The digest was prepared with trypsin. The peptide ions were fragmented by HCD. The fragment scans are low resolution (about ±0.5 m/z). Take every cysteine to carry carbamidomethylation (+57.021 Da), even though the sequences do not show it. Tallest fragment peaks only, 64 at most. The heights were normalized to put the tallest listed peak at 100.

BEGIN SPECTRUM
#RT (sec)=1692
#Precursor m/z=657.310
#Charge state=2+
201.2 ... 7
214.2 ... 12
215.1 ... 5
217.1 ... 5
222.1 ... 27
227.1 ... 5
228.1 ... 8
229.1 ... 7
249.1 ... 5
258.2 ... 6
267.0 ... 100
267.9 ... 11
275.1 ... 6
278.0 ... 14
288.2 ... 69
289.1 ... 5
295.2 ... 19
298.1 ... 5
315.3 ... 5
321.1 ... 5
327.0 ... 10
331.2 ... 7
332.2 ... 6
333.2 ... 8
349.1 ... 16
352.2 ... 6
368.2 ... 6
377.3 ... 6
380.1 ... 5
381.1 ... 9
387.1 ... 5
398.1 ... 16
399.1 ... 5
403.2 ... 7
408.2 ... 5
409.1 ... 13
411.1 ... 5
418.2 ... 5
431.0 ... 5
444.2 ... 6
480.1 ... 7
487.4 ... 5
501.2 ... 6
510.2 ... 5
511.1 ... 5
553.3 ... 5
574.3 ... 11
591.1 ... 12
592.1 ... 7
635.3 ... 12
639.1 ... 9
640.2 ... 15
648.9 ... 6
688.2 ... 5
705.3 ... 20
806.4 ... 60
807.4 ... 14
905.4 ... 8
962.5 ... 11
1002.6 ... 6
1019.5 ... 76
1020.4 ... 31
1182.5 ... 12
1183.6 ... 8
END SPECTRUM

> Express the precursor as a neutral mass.
Using (m/z − 1.00728) × 2, the mass is 1312.605 Da.

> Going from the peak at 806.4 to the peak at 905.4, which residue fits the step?
The two peaks differ by 99.0; this matches valine (V), residue mass 99.1.

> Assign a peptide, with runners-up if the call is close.
#1 MYGGVTNSTDLR (99%)

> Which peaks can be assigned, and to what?
a2 = 267.0, b2-NH3 = 278.0, y2 = 288.2, b2 = 295.2, b3 = 352.2, a4 = 381.1, y3 = 403.2, b4 = 409.1, a5 = 480.1, y10++ = 510.2, y5-NH3 = 574.3, y6 = 705.3, y7 = 806.4, y7 M+1 = 807.4, y8 = 905.4, y9 = 962.5, y10 = 1019.5, y10 M+1 = 1020.4, y11 = 1182.5, y11 M+1 = 1183.6

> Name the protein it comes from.
Nitrite reductase [NAD(P)H] (nasD, P42435), residues 567 to 578.